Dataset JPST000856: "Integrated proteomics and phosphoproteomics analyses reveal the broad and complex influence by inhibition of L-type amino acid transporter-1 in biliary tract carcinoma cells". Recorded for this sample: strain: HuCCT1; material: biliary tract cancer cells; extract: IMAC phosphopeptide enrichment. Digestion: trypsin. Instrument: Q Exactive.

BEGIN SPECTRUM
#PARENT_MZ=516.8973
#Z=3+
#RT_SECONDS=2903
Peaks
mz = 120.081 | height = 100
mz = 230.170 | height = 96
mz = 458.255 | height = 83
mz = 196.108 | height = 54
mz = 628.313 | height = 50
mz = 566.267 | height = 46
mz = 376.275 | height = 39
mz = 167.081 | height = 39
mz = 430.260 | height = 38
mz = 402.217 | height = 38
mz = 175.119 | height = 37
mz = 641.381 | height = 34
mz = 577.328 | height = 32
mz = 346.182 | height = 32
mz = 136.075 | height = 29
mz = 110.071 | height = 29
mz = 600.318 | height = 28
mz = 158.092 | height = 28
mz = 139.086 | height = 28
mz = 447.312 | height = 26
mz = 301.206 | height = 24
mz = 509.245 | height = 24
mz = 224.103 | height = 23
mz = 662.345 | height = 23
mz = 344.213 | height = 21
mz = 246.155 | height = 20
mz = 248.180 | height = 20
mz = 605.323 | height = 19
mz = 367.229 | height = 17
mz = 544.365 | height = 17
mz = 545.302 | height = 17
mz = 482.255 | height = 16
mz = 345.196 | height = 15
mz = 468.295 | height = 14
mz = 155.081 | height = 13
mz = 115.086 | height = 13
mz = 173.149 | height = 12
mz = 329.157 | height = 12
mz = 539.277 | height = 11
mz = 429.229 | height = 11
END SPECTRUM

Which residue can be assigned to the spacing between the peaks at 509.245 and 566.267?
Difference 57.022, in line with glycine (G) (residue mass 57.021).

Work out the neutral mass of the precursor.
1547.670 Da, found by subtracting 1.00728 from the m/z and multiplying the difference by 3.

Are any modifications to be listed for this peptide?
Yes, modified as follows: a TMT 6/10/11-plex tag on the N-terminus and phosphorylation on S7.

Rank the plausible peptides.
1. [TMT6plex]-GGNFGGS[Phospho]PGYGGGR (firm)

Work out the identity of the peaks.
120.081 -> immonium F; 136.075 -> immonium Y; 155.081 -> int. PG; 158.092 -> y1-NH3+; 175.119 -> y1+; 230.170 -> whole tag; 329.157 -> y4-NH3+; 344.213 -> b2+; 346.182 -> y4+; 430.260 -> a3+; 458.255 -> b3+; 509.245 -> y5+; 566.267 -> y6+; 577.328 -> a4+; 605.323 -> b4+; 662.345 -> b5+

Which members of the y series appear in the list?
y1, y4, y5 and y6.

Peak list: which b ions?
b2, b3, b4 and b5.